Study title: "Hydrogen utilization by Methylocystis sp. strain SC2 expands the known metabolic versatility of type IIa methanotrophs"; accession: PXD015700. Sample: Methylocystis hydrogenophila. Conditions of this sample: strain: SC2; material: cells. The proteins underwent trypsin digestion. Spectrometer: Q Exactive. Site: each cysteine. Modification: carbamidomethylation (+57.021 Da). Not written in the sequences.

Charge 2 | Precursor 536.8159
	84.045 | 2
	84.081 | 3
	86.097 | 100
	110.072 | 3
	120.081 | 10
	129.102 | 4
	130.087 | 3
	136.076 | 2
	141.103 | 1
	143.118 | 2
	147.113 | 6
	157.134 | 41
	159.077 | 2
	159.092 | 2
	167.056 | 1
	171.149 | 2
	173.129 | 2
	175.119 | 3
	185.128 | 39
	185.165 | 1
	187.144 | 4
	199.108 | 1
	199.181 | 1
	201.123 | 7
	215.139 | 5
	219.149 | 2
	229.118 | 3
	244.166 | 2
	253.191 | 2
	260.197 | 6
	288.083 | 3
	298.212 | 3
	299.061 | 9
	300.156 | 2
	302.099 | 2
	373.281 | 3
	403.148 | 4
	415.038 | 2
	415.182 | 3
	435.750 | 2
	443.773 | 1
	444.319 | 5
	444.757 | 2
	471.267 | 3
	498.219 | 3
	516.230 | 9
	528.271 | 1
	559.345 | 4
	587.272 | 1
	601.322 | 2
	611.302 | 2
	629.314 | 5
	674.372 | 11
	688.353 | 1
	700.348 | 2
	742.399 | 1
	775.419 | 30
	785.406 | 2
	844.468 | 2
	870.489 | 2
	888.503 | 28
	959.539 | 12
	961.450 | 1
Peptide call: LALTDDALIK (almost certain, 99%)
Formula: C48H85N11O16
Cleavages seen: 9 of 9
Residues whose order the peaks leave open: none
Assignments: 147.113 is y1, 260.197 is y2, 373.281 is y3, 444.319 is y4, 559.345 is y5, 674.372 is y6, 775.419 is y7, 888.503 is y8, 444.757 is y8^2, 959.539 is y9, 185.128 is b2, 298.212 is b3, 629.314 is b6, 700.348 is b7, 129.102 is y1-H2O, 130.087 is y1-NH3, 870.489 is y8-H2O, 435.750 is y8-H2O^2, 471.267 is y9-H2O^2, 611.302 is b6-H2O, 157.134 is a2, 601.322 is a6, 187.144 is LT-CO internal, 215.139 is LT internal, 300.156 is DAL internal, 302.099 is DDA internal, 403.148 is TDDA internal, 415.182 is DDAL internal, 84.081 is imm K-NH3, 86.097 is imm L/I